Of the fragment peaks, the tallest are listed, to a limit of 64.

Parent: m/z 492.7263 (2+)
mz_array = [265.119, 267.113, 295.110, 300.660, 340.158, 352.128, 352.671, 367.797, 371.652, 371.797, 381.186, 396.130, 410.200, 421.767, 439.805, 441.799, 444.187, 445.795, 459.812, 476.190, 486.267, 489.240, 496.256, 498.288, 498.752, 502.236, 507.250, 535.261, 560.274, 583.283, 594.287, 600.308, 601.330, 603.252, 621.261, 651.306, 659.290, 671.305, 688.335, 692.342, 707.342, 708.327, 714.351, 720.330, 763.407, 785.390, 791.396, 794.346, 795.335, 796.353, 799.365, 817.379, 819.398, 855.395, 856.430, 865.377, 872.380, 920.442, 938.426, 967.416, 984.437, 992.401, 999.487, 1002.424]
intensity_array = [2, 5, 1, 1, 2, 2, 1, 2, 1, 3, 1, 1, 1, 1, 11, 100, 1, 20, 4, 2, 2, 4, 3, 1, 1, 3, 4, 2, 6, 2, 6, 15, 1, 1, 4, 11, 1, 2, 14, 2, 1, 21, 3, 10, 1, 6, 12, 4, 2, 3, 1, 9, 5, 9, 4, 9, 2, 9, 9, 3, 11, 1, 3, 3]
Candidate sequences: {"[Gln->pyro-Glu]-QEHKDVVM[Oxidation]": 0.90}
Formula: C41H65N11O15S
Calculated monoisotopic mass: 983.4382 Da
Error: -0.2 ppm
Cleavages seen: 3 of 7
Source protein: Glial fibrillary acidic protein (Gfap, P03995)
Protein positions: 423-430
Species: Mus musculus
Assignments: 265.119 (y2), 621.261 (b5), 720.330 (b6), 819.398 (b7), 410.200 (b7^2), 855.395 (y7-18), 603.252 (b5-18), 984.437 (parent)

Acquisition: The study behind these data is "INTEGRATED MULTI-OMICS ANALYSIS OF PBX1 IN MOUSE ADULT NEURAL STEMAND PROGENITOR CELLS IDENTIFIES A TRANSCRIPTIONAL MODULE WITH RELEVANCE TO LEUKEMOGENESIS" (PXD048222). Sample organism: Mus musculus. The digest was prepared with trypsin. Source instrument: timsTOF Pro 2. Fragments with a clear isotope pattern were recalculated as singly charged ions.